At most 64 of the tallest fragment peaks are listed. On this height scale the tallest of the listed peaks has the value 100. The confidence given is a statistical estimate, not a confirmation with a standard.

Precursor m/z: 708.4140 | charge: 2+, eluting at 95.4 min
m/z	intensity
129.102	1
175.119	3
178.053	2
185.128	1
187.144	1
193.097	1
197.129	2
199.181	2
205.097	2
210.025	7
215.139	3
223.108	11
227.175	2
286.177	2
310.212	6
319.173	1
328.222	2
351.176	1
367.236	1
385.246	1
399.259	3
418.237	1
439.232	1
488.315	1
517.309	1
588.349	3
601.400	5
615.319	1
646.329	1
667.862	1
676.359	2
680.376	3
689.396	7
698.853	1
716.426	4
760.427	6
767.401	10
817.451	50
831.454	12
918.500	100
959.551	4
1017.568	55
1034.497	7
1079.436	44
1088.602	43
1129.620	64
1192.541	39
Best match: LTIAVTGATGLVGSR
Probability correct: 99%
Next best: n/a
Calculated monoisotopic mass: 1414.8144 Da | Error: -0.7 ppm | Bonds covered: 11 of 14 | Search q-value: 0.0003 | Source protein: Uncharacterized protein (CHLRE_05g233305v5, A0A2K3DRU1) | Order not shown by the fragments: L1-T2, G10-L11, G13-S14
Peaks accounted for: 175.119: y1; 185.128: internal IA; 187.144: a2; 197.129: b2-H2O; 215.139: b2; 286.177: internal TIA; 310.212: b3-H2O; 319.173: y3; 328.222: b3; 385.246: internal TIAV; 399.259: b4; 418.237: y4; 588.349: y6; 689.396: y7; 760.427: y8; 817.451: y9; 918.500: y10; 1017.568: y11; 1088.602: y12

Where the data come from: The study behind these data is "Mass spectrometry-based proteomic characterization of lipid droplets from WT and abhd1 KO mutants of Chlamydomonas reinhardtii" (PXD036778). Organism of origin: Chlamydomonas reinhardtii. Recorded for this sample: material: isolated lipid droplets; treatment: nitrogen starvation; genotype: wild type. Enzymatic digestion was performed using trypsin. Acquisition was done on Q Exactive HF.